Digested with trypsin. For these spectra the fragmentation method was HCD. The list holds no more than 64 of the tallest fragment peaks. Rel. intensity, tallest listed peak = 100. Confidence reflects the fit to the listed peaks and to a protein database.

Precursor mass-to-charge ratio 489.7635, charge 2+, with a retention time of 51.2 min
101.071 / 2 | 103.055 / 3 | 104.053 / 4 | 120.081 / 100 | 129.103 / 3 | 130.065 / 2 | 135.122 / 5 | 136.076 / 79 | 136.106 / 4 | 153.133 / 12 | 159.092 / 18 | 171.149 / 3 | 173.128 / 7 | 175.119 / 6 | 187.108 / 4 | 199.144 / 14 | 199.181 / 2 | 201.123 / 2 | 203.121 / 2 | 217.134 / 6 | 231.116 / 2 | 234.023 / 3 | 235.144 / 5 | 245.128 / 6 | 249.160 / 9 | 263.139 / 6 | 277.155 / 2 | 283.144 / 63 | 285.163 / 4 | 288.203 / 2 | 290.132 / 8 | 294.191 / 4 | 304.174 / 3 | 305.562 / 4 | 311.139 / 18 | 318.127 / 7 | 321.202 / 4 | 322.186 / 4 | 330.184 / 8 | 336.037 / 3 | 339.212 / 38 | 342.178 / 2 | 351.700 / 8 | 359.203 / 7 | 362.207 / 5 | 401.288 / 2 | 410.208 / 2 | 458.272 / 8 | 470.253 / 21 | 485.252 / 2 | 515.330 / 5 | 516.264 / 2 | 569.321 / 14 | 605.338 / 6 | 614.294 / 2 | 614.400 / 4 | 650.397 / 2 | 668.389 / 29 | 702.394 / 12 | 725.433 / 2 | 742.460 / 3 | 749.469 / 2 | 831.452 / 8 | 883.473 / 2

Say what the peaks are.
120.081 (immonium F); 136.076 (immonium Y); 283.144 (a2); 339.212 (y2); 668.389 (y5); 470.253 (y3); 159.092 (immonium W); 311.139 (b2); 569.321 (y4); 199.144 (internal-VV); 153.133 (y1); 831.452 (y6); 290.132 (internal-MW-CO); 330.184 (internal-VVM); 318.127 (internal-MW); 263.139 (internal-YV); 135.122 (y1-H2O); 235.144 (internal-YV-CO); 362.207 (internal-YVV); 322.186 (y2-NH3); 136.106 (y1-NH3); 321.202 (y2-H2O); 285.163 (y4++); 104.053 (immonium M); 171.149 (internal-VV-CO); 231.116 (internal-VM); 410.208 (b3); 203.121 (internal-VM-CO); 516.264 (internal-VVMW)

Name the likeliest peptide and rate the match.
#1 FYVVMWK[+6.0201], probability 0.99

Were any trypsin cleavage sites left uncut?
No missed cleavages.

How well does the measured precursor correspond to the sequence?
The theoretical value, m/z 489.7643, yields a relative error of -1.6 ppm.